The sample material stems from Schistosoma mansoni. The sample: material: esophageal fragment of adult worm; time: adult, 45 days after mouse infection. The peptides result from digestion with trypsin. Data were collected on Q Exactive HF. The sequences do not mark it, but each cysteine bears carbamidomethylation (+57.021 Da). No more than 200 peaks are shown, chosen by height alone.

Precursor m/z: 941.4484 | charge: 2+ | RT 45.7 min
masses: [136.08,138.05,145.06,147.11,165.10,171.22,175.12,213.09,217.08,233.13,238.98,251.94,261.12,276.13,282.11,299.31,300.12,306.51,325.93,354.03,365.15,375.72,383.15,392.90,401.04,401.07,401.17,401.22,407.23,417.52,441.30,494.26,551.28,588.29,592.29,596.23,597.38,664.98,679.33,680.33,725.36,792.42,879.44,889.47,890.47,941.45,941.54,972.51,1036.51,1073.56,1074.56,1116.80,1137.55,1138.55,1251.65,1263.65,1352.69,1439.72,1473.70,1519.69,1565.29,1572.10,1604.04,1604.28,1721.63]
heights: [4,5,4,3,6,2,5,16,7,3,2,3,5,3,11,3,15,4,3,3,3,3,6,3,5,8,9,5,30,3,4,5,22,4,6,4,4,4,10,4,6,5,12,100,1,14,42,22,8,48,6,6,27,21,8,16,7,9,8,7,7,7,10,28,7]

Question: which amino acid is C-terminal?
Lysine (K).

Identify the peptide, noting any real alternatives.
SGSPDSTITM[+15.9949]PLQGSPYK
Est. probability: 0.99

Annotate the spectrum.
y8 at 889.47, y10-CH4SO at 1073.56, y3 at 407.23, y10 at 1137.55, y9-CH4SO at 972.51, y5 at 551.28, y10 M+1 at 1138.55, int(SPD) at 300.12, int(SPD-H2O) at 282.11, y6 at 679.33, int(PDST) at 401.17, y9 at 1036.51, y10-CH4SO M+1 at 1074.56, y7 at 792.42, y4 at 494.26, imm. Y at 136.08, b2 at 145.06, y1 at 147.11, y8 M+1 at 890.47

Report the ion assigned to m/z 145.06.
The ion b2 accounts for m/z 145.06: the first 2 residues (SG), charge 1+.

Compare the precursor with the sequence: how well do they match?
The expected m/z is 941.4486, making the error -0.2 ppm.

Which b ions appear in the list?
b2.